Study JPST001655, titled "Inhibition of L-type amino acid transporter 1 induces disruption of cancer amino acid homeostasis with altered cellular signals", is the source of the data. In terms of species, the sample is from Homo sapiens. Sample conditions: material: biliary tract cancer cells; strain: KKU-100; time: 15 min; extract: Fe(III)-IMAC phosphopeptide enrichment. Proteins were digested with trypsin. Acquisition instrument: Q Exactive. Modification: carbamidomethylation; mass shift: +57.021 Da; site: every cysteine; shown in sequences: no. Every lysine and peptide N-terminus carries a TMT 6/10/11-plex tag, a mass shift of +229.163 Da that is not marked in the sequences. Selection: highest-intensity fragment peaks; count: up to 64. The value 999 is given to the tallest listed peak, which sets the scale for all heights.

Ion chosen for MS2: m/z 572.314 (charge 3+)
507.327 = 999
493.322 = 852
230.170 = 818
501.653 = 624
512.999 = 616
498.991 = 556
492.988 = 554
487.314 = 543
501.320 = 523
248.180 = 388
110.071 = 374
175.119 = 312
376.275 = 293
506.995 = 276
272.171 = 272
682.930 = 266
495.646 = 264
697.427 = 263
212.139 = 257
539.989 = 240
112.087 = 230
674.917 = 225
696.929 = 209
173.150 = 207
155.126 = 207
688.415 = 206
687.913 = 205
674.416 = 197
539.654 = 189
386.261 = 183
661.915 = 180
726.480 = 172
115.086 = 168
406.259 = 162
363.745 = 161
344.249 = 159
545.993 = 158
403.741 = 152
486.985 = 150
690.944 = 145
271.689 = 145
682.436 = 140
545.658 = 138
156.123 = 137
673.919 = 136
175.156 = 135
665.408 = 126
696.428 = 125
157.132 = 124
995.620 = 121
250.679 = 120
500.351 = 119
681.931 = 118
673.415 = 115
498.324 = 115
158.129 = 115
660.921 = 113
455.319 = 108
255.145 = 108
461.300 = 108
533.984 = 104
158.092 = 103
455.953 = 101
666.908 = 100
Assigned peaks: 175.119 (y1), 272.171 (y2), 726.480 (y4), 363.745 (y4 2+), 271.689 (b2 2+), 158.092 (y1-NH3), 255.145 (y2-NH3), 539.654 (precursor-H3PO4 3+), 112.087 (imm. R-NH3), 230.170 (intact tag), 539.989 (precursor-H3PO4 3+ iso1)
Call: RRS[+79.9663]LS[+79.9663]PKPR
Posterior probability: 90%
Mods: phosphorylation on S3 and phosphorylation on S5
Molecular formula: C62[13C]8H127N21[15N]2O22P2
Intensity explained: 17%
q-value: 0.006
Taxon: Homo sapiens
Order not shown by the fragments: R1-R2, S3-S5, P6-K7